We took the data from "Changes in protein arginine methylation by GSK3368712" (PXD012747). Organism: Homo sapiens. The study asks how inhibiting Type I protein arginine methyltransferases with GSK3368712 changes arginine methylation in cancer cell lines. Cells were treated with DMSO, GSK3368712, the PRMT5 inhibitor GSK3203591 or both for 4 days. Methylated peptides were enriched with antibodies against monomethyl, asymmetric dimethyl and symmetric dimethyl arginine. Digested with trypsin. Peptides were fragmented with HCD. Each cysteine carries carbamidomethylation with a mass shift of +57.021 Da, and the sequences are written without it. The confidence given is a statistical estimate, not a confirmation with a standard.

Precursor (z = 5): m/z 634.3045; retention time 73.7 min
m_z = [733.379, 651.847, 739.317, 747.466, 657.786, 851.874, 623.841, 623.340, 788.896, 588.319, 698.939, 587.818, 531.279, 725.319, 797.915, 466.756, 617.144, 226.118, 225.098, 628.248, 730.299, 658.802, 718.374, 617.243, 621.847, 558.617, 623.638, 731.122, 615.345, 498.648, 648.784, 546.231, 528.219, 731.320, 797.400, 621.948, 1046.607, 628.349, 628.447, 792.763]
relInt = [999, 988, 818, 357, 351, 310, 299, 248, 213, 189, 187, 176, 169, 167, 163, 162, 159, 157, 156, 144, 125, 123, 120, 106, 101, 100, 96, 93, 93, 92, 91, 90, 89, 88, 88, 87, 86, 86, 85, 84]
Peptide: HSAYSYCGR[Dimethyl]GFYPQYGALETR[Dimethyl]GGFNPR (prob. 35%); alternatively anything else (prob. 65%)
Measured neutral mass: 3166.486 Da
Marked peaks:
| m/z | ion |
|---|---|
| 225.098 | b2 |
| 226.118 | int(PQ) |
| 466.756 | y8++ |
| 528.219 | b5-H2O |
| 531.279 | y9++ |
| 546.231 | b5 |
| 587.818 | y10++ |
| 588.319 | y10++ isotope |
| 623.340 | y11++ |
| 623.841 | y11++ isotope |
| 648.784 | b11-H2O++ |
| 651.847 | y12++ |
| 657.786 | b11++ |
| 733.379 | y13++ |
| 739.317 | b12++ |
| 788.896 | y14-NH3++ |
| 797.400 | y14++ |
| 851.874 | b14++ |